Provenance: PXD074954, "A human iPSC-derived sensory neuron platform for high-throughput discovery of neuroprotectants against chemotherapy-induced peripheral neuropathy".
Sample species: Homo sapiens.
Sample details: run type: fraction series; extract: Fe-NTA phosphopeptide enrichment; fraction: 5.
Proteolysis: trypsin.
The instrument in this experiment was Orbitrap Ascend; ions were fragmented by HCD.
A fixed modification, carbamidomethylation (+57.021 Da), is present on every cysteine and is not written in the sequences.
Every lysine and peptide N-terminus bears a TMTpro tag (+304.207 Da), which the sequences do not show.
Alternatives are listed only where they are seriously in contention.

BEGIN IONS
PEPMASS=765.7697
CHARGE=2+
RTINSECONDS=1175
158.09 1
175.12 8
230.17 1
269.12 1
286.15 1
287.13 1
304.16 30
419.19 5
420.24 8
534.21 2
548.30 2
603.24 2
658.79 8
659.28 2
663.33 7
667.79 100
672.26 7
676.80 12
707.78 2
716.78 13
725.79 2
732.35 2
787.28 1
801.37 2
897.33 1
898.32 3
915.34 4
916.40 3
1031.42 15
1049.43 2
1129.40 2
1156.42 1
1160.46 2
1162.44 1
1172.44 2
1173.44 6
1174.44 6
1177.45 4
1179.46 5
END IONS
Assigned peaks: 175.12 y1 +R, 304.16 y2 +E, 419.19 y3 +D, 534.21 y4 +D, 420.24 b1 +D, 548.30 b2 +Q, 663.33 b3 +D, 158.09 y1-17, 286.15 y2-18, 287.13 y2-17, 603.24 y5-98, 732.35 b4-98, 1129.40 b7-98, 716.78 precursor-98^2+
Ranked matches:
* DQDS(ph)S(ph)DDER (prob. 0.99)
Molecular formula: C46[13C]7H86N14[15N]2O32P2 | Explained intensity: 30% | Bonds covered: 7 of 8 | Source protein: DDB1- and CUL4-associated factor 8 (DCAF8, Q5TAQ9) | Precursor neutral mass: 1529.525 Da